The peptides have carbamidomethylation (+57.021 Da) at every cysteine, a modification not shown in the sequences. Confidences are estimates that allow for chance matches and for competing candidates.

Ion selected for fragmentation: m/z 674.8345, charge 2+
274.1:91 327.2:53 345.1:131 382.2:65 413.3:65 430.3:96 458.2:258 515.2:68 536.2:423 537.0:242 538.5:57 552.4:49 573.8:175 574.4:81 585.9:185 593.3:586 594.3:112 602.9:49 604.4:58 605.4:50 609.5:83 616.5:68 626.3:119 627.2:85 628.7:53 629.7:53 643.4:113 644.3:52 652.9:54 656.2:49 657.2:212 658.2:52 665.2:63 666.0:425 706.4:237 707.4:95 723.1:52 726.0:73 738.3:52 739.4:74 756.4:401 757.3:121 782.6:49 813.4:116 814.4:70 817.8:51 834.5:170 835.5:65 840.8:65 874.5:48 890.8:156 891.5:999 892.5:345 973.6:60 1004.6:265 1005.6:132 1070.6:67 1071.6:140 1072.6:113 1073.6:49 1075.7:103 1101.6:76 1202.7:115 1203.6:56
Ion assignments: b3 = 274.1, b4-H2O = 327.2, b4 = 345.1, a5 = 430.3, b5 = 458.2, b6 = 515.2, y4 = 536.2, y10^2 = 538.5, y11^2 = 573.8, y5 = 593.3, y5 isotope = 594.3, y12^2 = 609.5, b7-NH3 = 626.3, b7 = 643.4, b7 isotope = 644.3, precursor-H2O^2 = 666.0, y6 = 706.4, y6 isotope = 707.4, b8-H2O = 738.3, b8-NH3 = 739.4, b8 = 756.4, b8 isotope = 757.3, b9 = 813.4, b9 isotope = 814.4, y7 = 834.5, y7 isotope = 835.5, y8-NH3 = 874.5, y8 = 891.5, y8 isotope = 892.5, b10 = 973.6, y9 = 1004.6, y9 isotope = 1005.6, y10 = 1075.7, b11 = 1101.6, b12 = 1202.7, b12 isotope = 1203.6
Shortlist:
  MAAALGQLGCQTK | near certain
Formula: C55H97N17O18S2; Error: -7.0 ppm; Backbone bonds with an ion: 12 of 12; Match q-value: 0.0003; Protein: DNA-directed RNA polymerase I subunit rpa49 (CHLRE_01g070567v5, A0A2K3E8L0); Location: 421-433; Protein's organism: Chlamydomonas reinhardtii; Observed mass: 1347.654 Da; Order taken from the database: none

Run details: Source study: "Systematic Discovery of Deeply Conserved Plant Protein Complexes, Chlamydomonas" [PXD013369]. The analysed material came from Chlamydomonas reinhardtii. Sample details: run type: fraction series; strain: UTEX 2337 (cell wall-less); material: whole cells; extract: nuclear extract (CelLytic PN kit); method: size exclusion fractionation (BioSep-SEC-s4000), Orbitrap Fusion; fraction: 34. Digestion enzyme: trypsin. Low-resolution MS/MS; allow 0.5 m/z on fragment masses.